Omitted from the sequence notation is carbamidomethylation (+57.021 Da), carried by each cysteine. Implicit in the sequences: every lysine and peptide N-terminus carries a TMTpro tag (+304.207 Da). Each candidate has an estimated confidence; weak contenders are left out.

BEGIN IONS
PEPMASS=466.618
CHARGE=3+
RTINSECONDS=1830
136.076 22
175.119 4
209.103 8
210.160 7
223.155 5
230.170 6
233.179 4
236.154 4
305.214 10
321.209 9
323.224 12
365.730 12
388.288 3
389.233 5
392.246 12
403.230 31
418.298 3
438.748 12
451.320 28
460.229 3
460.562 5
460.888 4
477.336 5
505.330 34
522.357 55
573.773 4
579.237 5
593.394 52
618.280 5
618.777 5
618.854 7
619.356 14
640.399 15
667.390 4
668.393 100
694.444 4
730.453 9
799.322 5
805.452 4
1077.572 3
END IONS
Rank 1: SLYHAAK
ID confidence: almost certain
Also possible: none close
Modifications: only the fixed ones
Theoretical neutral mass: 1396.8324 Da
Share of listed intensity explained: 76%
Bond coverage: 6 of 6
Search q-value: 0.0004
Neutral mass: 1396.832 Da
Cleavage: one end was not made by the enzyme
Residues the ladder does not order: none
Annotation:
| m/z | ion |
|---|---|
| 136.08 | imm. Y |
| 209.10 | HA internal |
| 305.21 | whole tag |
| 365.73 | y4^2 |
| 392.25 | b1 |
| 403.23 | b4^2 |
| 438.75 | b5^2 |
| 451.32 | y1 |
| 477.34 | a2 |
| 505.33 | b2 |
| 522.36 | y2 |
| 593.39 | y3 |
| 640.40 | a3 |
| 668.39 | b3 |
| 730.45 | y4 |
| 805.45 | b4 |

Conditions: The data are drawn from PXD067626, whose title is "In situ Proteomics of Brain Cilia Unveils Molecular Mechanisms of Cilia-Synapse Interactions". Sample species: Mus musculus. Sample details: extract: streptavidin-enriched biotinylated proteins; fraction: fraction 11. Protease used: trypsin. Fragmentation was done with HCD.